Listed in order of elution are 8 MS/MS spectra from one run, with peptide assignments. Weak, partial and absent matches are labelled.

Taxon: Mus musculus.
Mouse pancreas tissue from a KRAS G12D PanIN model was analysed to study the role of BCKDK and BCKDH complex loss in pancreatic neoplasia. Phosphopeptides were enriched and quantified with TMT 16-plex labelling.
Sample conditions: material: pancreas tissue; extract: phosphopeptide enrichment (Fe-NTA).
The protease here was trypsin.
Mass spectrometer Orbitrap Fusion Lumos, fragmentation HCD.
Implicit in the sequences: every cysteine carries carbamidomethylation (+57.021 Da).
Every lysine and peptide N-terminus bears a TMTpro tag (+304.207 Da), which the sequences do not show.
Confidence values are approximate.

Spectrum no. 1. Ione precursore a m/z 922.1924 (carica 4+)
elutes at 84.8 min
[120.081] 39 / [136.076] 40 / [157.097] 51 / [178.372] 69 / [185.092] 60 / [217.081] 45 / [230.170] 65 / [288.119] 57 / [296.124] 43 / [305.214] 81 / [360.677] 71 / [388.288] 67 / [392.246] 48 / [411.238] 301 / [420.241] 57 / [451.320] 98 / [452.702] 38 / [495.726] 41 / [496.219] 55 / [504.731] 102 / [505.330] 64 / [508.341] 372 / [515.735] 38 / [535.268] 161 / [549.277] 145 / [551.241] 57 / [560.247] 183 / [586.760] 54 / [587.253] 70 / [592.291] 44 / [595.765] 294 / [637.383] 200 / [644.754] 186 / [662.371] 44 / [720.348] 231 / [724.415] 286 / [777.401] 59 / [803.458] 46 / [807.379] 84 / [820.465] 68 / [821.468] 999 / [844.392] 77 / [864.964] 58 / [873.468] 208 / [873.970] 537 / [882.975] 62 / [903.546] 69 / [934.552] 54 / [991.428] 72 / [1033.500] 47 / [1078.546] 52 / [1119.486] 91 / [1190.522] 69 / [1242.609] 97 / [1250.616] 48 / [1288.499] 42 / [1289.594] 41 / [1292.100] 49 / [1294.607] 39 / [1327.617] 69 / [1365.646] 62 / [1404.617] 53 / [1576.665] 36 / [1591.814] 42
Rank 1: DDGQSDS[+79.9663]QAVDGDGKTEASEALPSEGK
Confidence: 0.70
Could also be: DDGQS[+79.9663]DSQAVDGDGKTEASEALPSEGK, 0.25
The fragments leave the site open.
Protein match: Chromogranin-A (Chga, P26339); Location: 276-302; Protein's organism: Mus musculus
What each peak is for the first candidate:
ion	m/z
internal-PS-CO	157.097
internal-PS	185.092
internal-SE	217.081
internal-EAS	288.119
tag ion	305.214
a1+	392.246
y5++	411.238
b1+	420.241
y1+	451.320
y2+	508.341
b2+	535.268
b3+	592.291
y3+	637.383
b4+	720.348
y4+	724.415
y5-H2O+	803.458
b5+	807.379
y5+	821.468
y6+	934.552
b7-H3PO4+	991.428
b15-H3PO4++	1033.500
b8-H3PO4+	1119.486
b9-H3PO4+	1190.522
b9+	1288.499
b10-H3PO4+	1289.594
b20-H3PO4++	1292.100
b21-H3PO4++	1327.617
b11-H3PO4+	1404.617
b13-H3PO4+	1576.665

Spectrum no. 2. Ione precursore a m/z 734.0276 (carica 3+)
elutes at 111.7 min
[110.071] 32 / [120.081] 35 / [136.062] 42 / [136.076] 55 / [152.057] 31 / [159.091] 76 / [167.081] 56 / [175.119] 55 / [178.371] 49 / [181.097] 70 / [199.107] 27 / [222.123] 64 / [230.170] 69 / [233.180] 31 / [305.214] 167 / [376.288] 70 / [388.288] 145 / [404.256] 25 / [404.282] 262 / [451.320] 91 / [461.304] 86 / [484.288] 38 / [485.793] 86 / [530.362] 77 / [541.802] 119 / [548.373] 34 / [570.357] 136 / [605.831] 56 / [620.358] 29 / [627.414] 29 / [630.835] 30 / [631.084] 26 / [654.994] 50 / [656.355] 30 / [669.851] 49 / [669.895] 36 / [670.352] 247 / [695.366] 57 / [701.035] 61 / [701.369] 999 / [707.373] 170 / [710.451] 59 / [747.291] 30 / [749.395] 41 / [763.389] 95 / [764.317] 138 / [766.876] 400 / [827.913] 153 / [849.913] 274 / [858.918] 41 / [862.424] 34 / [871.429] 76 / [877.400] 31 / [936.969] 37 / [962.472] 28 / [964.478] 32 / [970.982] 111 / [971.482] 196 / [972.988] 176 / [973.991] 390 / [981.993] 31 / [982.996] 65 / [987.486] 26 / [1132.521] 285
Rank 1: VPS[+79.9663]PFRPSALPGMCGSR
Confidence: 0.90
Could also be: -
PTMs: phosphorylation on S3; Protein match: Protein ITPRID2 (Itprid2, Q922B9); Location: 1034-1050; Protein's organism: Mus musculus
What each peak is:
ion	m/z
immonium F	120.081
y1+	175.119
tag ion	305.214
a1+	376.288
b1+	404.282
b6-H3PO4++	485.793
b3-H3PO4+	570.357
internal-PFRPSA	656.355
b10-H3PO4++	669.895
prec-H3PO4+++	701.369
y7-NH3+	747.291
y7+	764.317
y14++	766.876
y16-H3PO4++	849.913
y8+	877.400
y11+	1132.521

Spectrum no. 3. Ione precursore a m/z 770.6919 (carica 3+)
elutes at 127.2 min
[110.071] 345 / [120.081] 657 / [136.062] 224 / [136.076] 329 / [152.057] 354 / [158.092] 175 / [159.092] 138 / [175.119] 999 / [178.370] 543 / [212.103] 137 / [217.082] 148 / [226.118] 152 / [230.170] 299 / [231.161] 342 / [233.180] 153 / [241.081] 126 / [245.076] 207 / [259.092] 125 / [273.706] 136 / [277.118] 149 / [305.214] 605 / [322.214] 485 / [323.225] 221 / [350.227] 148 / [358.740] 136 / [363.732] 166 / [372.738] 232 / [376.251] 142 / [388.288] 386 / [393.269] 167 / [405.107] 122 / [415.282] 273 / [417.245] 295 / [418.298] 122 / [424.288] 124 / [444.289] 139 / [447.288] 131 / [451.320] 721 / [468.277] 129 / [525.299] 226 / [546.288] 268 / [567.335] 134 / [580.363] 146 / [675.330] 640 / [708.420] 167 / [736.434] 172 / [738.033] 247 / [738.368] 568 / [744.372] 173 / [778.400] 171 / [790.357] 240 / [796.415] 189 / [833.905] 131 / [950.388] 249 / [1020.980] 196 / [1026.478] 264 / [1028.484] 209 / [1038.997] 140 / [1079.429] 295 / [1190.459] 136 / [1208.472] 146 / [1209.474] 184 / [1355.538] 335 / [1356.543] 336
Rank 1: RLS[+79.9663]TIFEECDEELER
Confidence: 0.95
Could also be: -
PTMs: phosphorylation on S3
What each peak is:
ion	m/z
immonium F	120.081
y1-NH3+	158.092
y1+	175.119
b1++	231.161
tag ion	305.214
b3-H3PO4++	322.214
b4-H3PO4++	372.738
internal-ECD	405.107
y3+	417.245
y4+	546.288
b7-H3PO4++	567.335
y5+	675.330
prec-H3PO4+++	738.033
prec-H3PO4+++ iso1	738.368
y6+	790.357
b11-H3PO4++	833.905
y7+	950.388
y8+	1079.429
y9-H2O+	1190.459
y9+	1208.472
y9+ iso1	1209.474
y10+	1355.538
y10+ iso1	1356.543

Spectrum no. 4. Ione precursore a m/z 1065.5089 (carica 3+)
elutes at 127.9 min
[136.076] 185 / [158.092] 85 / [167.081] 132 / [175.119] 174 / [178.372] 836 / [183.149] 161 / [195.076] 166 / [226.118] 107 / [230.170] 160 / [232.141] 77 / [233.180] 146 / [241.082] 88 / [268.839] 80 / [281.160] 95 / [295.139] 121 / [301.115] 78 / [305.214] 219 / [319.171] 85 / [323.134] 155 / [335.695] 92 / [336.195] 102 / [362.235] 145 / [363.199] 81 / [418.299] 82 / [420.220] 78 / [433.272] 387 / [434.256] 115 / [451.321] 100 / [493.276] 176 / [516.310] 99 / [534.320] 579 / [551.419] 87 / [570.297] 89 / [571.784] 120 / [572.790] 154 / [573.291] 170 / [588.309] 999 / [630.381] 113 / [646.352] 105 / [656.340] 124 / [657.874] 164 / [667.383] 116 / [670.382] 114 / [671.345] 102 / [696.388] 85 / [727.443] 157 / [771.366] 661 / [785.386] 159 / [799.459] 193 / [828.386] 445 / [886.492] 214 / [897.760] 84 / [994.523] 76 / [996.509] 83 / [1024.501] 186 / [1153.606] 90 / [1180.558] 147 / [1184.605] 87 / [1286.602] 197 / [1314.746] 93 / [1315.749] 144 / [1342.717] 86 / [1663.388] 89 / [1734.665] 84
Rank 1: GMYDGPVFDLTTT[+79.9663]PKGGT[+79.9663]PAGSTR
Confidence: 0.75
Could also be: GMYDGPVFDLTT[+79.9663]TPKGGT[+79.9663]PAGSTR, 0.10; GMYDGPVFDLT[+79.9663]TTPKGGT[+79.9663]PAGSTR, 0.10
The fragments leave the site open.
Protein match: Dihydropyrimidinase-related protein 3 (Dpysl3, Q62188); Location: 497-520; Protein's organism: Mus musculus
What each peak is for the first candidate:
ion	m/z
immonium Y	136.076
y1-NH3+	158.092
y1+	175.119
internal-PAG	226.118
tag ion	305.214
b1+	362.235
y3+	363.199
y4+	420.220
b2+	493.276
y6-H2O+	570.297
y6+	588.309
b3+	656.340
y11-H3PO4++	657.874
y7-H3PO4+	671.345
b4+	771.366
y9-H3PO4+	785.386
b5+	828.386
a7+	996.509
b7+	1024.501
b9+	1286.602
y11-H3PO4+	1314.746
y11-H3PO4+ iso1	1315.749

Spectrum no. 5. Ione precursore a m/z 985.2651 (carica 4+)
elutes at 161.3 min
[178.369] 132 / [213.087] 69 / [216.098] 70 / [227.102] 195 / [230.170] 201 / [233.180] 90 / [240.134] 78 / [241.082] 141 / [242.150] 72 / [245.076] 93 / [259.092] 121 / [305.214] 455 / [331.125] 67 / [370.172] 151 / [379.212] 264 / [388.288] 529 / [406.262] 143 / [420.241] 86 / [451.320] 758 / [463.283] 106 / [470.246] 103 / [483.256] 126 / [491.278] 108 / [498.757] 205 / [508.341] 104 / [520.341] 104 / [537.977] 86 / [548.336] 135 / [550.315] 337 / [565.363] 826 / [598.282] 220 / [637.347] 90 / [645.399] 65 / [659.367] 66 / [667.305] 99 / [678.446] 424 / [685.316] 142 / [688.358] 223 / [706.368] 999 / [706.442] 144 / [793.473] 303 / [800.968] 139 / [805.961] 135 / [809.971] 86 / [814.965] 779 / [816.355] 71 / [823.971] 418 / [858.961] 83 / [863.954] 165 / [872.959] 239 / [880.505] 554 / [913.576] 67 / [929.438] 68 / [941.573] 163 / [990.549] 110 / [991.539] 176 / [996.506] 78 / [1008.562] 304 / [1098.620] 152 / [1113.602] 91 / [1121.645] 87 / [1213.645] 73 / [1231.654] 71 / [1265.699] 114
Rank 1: TGSSS[+79.9663]PPGGLSKPGSQLDSMLGSLQSDLNK
Confidence: 0.95
Could also be: -
PTMs: phosphorylation on S5; Protein match: Paxillin (Pxn, Q8VI36); Location: 318-347; Protein's organism: Mus musculus
What each peak is:
ion	m/z
internal-SQ	216.098
internal-QL	242.150
tag ion	305.214
internal-QSD	331.125
internal-PGSQ	370.172
b1+	406.262
y1+	451.320
b2+	463.283
internal-PGSQL	483.256
internal-SK	520.341
y2-NH3+	548.336
b3+	550.315
y2+	565.363
internal-PGSQLD	598.282
b4+	637.347
y3+	678.446
b5-H3PO4+	706.368
y4+	793.473
b12-H3PO4++	823.971
b12-H2O++	863.954
b12++	872.959
y5+	880.505
y6-H2O+	990.549
y6-NH3+	991.539
y6+	1008.562
y7+	1121.645
b20-H3PO4++	1231.654
y9+	1265.699

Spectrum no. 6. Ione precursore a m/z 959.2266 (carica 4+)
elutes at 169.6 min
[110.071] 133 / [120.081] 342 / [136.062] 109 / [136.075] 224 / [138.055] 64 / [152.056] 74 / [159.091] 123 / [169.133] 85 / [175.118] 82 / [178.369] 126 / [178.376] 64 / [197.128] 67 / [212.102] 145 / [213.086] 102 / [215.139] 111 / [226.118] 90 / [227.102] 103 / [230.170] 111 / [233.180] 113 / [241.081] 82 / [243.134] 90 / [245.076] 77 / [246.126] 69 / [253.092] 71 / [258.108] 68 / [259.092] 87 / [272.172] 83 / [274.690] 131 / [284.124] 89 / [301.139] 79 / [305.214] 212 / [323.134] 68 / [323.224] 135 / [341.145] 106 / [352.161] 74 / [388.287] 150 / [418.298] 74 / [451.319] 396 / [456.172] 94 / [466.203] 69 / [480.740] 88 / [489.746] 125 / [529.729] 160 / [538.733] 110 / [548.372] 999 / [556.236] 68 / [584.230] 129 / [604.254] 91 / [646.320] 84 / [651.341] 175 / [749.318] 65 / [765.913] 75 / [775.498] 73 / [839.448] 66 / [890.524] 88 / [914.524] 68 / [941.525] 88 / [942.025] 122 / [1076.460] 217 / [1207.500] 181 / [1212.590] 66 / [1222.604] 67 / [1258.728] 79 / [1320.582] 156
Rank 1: NYS[+79.9663]PTEMICISSLLPEGGDGAPVTANGGLPK
Confidence: 0.60
Could also be: -
What each peak is:
ion	m/z
immonium Y	136.075
internal-GAP	226.118
y2++	274.690
internal-PEG	284.124
tag ion	305.214
internal-PEGG	341.145
y1+	451.319
internal-PEGGD	456.172
y2+	548.372
b3-H3PO4+	651.341
b3+	749.318
y5+	775.498
b6+	1076.460
b7+	1207.500
b8-H3PO4+	1222.604
b8+	1320.582

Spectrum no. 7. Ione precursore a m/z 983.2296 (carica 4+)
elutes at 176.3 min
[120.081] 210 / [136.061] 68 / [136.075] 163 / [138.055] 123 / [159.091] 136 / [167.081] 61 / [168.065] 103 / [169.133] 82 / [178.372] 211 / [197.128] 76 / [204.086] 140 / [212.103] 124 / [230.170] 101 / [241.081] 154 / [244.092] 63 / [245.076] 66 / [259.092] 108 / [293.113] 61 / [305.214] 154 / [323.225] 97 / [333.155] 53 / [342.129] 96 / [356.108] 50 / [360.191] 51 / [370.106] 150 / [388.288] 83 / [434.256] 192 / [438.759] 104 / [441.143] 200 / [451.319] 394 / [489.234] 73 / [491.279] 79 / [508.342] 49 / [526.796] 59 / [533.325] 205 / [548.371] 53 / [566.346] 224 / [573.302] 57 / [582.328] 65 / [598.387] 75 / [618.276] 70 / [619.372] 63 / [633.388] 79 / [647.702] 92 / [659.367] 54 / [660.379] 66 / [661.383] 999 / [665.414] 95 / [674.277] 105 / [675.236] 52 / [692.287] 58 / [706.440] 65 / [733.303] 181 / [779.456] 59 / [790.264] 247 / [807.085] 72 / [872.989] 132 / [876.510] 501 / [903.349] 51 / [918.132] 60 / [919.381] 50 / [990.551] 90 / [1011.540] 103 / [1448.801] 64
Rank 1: EVQPPSS[+79.9663]PEDIPVYEEDWPTFLNPNVDK
Confidence: 0.60
Could also be: EVQPPS[+79.9663]SPEDIPVYEEDWPTFLNPNVDK, 0.20; EVQPPSSPEDIPVY[+79.9663]EEDWPTFLNPNVDK, 0.05
The fragments leave the site open.
What each peak is for the first candidate:
ion	m/z
immonium F	120.081
immonium Y	136.075
immonium W	159.091
internal-PV-CO	169.133
internal-PV	197.128
internal-NP	212.103
internal-EE-H2O	241.081
internal-ED	245.076
internal-EE	259.092
internal-YE	293.113
tag ion	305.214
internal-PED	342.129
internal-PVY	360.191
b1+	434.256
y5++	438.759
y1+	451.319
internal-PVYE	489.234
b2+	533.325
y2+	566.346
internal-PTFLN	573.302
internal-PVYEE	618.276
a3+	633.388
b3+	661.383
y3+	665.414
internal-PPSS[+79.9663]PE	675.236
internal-PVYEED	733.303
y4+	779.456
y5+	876.510
y6+	990.551
b7-H3PO4+	1011.540
y10+	1448.801

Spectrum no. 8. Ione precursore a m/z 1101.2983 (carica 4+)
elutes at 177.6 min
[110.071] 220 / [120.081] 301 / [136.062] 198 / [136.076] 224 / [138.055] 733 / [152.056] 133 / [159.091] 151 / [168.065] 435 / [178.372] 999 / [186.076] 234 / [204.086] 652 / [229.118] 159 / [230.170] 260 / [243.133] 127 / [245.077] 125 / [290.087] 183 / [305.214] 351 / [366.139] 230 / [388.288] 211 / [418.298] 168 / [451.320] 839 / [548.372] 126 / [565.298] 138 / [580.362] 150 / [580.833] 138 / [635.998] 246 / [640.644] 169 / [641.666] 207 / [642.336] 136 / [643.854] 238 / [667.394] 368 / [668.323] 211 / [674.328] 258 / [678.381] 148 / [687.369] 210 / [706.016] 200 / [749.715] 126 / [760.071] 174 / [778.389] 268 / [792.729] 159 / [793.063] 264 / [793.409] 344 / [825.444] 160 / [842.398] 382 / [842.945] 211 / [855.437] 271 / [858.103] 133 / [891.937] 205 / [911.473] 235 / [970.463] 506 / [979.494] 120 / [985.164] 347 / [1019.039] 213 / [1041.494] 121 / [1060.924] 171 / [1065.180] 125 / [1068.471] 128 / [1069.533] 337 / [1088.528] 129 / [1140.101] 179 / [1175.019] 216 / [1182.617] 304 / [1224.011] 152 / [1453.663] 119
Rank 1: GEATDLLRGS[+79.9663]SPDVHTLLEITEESDAVLVDKSDSD
Confidence: 0.50
Could also be: GEATDLLRGSS[+79.9663]PDVHTLLEITEESDAVLVDKSDSD, 0.35
The fragments leave the site open.
Protein match: Caveolae-associated protein 1 (Cavin1, O54724); Location: 358-392; Protein's organism: Mus musculus
What each peak is for the first candidate:
ion	m/z
immonium H	110.071
tag ion	305.214
b8++	580.833
b15+++	640.644
b10-H3PO4++	643.854
b16+++	674.328
b11-H3PO4++	687.369
b18+++	749.715
b5+	778.389
b19+++	792.729
b19+++ iso1	793.063
b13-H3PO4++	793.409
b13++	842.398
b14-H3PO4++	842.945
y5+	855.437
b14++	891.937
b15-H3PO4++	911.473
y6+	970.463
y7+	1069.533
y8+	1182.617